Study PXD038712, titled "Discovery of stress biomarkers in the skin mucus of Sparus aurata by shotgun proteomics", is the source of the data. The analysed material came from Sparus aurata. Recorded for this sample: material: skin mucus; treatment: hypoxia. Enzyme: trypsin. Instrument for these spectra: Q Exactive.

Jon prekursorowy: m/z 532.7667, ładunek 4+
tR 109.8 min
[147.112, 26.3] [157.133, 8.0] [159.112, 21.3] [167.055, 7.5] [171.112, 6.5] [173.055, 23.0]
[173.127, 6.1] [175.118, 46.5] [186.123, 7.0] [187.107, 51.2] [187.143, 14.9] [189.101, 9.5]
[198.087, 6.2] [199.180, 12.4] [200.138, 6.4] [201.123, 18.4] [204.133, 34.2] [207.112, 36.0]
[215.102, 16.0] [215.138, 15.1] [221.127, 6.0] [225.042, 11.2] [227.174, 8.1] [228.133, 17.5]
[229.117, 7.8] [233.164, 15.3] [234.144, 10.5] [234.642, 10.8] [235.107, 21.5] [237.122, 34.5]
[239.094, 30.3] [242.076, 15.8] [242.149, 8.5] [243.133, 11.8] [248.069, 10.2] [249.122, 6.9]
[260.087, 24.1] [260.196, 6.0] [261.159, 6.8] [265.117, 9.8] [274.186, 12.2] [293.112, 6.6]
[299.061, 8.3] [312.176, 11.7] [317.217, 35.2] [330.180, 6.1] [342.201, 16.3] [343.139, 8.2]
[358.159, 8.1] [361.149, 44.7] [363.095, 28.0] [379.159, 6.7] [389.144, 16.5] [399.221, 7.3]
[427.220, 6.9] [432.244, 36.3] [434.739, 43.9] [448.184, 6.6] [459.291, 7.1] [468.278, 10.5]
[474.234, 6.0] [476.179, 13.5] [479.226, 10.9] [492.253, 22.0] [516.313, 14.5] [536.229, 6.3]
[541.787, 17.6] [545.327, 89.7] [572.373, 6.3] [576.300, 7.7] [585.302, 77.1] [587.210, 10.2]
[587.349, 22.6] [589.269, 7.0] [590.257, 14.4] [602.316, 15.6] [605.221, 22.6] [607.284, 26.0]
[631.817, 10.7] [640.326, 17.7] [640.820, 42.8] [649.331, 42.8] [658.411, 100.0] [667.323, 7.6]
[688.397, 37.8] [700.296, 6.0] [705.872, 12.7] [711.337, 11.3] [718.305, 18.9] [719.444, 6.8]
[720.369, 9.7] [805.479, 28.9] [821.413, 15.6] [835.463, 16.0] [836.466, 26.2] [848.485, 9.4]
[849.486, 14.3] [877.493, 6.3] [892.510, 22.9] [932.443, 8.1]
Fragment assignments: 175.118 (y1), 312.176 (y2), 468.278 (y3), 234.642 (y3 2+), 399.221 (y6 2+), 434.739 (y7 2+), 492.253 (y8 2+), 541.787 (y9 2+), 585.302 (y10 2+), 649.331 (y11 2+), 705.872 (y12 2+), 248.069 (b2), 363.095 (b3), 476.179 (b4), 605.221 (b5), 718.305 (b6), 667.323 (y5-NH3), 576.300 (y10-H2O 2+), 640.326 (y11-H2O 2+), 640.820 (y11-NH3 2+), 587.210 (b5-H2O), 700.296 (b6-H2O), 448.184 (a4), 358.159 (internal DIE), 389.144 (internal C(+57.02)DI)
Best match: SC(+57.02)DIELLQSVDALTDRHR
Estimated confidence: 99%
Next best: none
PTMs: carbamidomethylation on C2; Calculated mass: 2127.0379 Da; Mass error: -0.1 ppm; Share of listed intensity explained: 28%; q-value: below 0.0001; Protein match: thiopurine S-methyltransferase (LOC115578729, A0A671VXK9); Location: 226-243; Organism: Sparus aurata; Neutral mass: 2127.038 Da